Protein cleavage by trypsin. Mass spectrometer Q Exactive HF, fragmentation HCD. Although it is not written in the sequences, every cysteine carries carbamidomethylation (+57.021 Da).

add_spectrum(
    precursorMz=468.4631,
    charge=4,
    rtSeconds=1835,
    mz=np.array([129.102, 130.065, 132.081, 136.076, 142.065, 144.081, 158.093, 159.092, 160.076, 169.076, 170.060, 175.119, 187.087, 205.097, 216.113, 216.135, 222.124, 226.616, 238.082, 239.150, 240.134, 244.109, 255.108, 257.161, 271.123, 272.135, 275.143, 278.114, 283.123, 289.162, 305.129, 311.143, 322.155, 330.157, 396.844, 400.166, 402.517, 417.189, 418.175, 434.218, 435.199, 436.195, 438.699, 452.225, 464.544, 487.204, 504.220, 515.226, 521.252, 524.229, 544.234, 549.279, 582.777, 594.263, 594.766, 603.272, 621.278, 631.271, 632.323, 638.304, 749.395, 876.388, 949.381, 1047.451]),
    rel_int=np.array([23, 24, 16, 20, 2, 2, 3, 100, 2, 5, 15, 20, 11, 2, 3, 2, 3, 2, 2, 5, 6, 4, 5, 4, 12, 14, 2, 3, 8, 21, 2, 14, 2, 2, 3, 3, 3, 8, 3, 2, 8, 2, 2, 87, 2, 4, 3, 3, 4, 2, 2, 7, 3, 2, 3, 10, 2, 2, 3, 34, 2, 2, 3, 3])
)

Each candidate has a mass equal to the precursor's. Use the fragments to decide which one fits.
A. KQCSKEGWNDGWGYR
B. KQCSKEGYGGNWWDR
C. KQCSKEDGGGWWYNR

Answer: C
Matches among the b and y ions: 6 for A, 5 for B and 13 for C.

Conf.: 0.99
Identified fragments:
mz,ion
136.076,Y immonium
158.093,y1-NH3
159.092,W immonium
175.119,y1
216.113,int GW-CO
216.135,int SK
226.616,y3²⁺
239.150,b2-H2O
240.134,b2-NH3
244.109,int GW
257.161,b2
272.135,y2-NH3
278.114,int YN
289.162,y2
311.143,y4-NH3²⁺
400.166,b3-NH3
417.189,b3
435.199,y3-NH3
438.699,b7²⁺
452.225,y3
504.220,b4
515.226,b10-H2O²⁺
524.229,b10²⁺
621.278,y4-NH3
632.323,b5
638.304,y4
876.388,b7
1047.451,b10